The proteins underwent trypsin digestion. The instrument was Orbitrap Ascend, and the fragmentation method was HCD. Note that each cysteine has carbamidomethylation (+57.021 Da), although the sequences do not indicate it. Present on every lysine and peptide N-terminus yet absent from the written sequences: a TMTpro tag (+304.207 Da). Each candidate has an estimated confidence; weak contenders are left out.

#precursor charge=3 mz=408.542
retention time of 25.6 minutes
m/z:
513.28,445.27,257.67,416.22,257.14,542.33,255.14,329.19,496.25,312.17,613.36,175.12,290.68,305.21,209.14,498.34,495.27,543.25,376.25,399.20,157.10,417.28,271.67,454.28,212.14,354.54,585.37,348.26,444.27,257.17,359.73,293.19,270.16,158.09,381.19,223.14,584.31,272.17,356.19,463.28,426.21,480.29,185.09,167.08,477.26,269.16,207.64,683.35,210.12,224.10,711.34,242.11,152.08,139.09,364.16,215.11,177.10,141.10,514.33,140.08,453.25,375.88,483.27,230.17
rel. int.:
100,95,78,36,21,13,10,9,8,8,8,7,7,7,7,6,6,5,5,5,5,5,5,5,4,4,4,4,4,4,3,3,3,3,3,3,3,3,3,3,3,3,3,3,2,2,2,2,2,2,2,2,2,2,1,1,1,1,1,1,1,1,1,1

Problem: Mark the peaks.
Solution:
y1	175.12
y2	272.17
y3	329.19
y4	416.22
y5	513.28
y5++	257.14
y6	584.31
b1	376.25
b2	543.25
b4	711.34
y1-NH3	158.09
y2-NH3	255.14
y3-NH3	312.17
y4-NH3	399.20
y5-H2O	495.27
y5-NH3	496.25
b2-H3PO4	445.27
b3-H3PO4	542.33
b4-H3PO4	613.36
a1	348.26
a4	683.35
int. PS-CO	157.10
int. PS-H2O	167.08
int. PS	185.09
int. PSG-H2O	224.10
int. PSG	242.11
intact tag	305.21

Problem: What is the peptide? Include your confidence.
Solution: AS(ph)PAPSGPR 99%

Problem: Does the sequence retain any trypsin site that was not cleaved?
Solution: No site was missed.

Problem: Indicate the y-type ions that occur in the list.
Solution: y1, y2, y3, y4, y5 and y6.

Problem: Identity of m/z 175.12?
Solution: m/z 175.12, ion y1, the last residue (R), charge 1+.

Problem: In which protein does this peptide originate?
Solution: RNA-binding protein 20 (RBM20, Q5T481), residues 31 to 39.